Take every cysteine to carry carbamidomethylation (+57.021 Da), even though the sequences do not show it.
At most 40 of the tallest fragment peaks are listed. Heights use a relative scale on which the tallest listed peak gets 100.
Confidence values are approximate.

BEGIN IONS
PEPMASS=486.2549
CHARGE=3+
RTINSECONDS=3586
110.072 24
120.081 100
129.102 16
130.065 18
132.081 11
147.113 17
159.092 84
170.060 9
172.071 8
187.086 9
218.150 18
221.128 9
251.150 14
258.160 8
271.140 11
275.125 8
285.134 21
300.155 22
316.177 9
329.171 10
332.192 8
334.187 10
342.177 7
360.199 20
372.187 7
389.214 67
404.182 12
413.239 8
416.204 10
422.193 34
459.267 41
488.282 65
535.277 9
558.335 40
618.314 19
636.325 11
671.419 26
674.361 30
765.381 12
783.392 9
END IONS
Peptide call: FHHLTFWVGNAK
Confidence: 99%
PTMs: none
Chemical formula: C71H97N19O15
Error: +1.2 ppm
Share of listed intensity explained: 71%
Bonds covered: 10 of 11
Protein's organism: Dicentrarchus labrax
Order not shown by the fragments: F1-H2
Ions assigned: immonium H at 110.072; immonium F at 120.081; y1-H2O at 129.102; y1 at 147.113; immonium W at 159.092; int(GN) at 172.071; y2 at 218.150; int(HL) at 251.150; int(VGN) at 271.140; int(HH) at 275.125; b2 at 285.134; y6-NH3^2 at 329.171; y3 at 332.192; int(VGNA) at 342.177; y4-NH3 at 372.187; y4 at 389.214; b3-H2O at 404.182; b3 at 422.193; y5 at 488.282; b4 at 535.277; b5-H2O at 618.314; b5 at 636.325; y6 at 674.361; b6-H2O at 765.381; b6 at 783.392

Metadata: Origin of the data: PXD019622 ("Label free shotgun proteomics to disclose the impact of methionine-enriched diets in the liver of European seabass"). Species of origin: Dicentrarchus labrax. Sample conditions: material: liver; time: 85 days of feeding. Peptides were generated by digestion with trypsin. The instrument in this experiment was Q Exactive.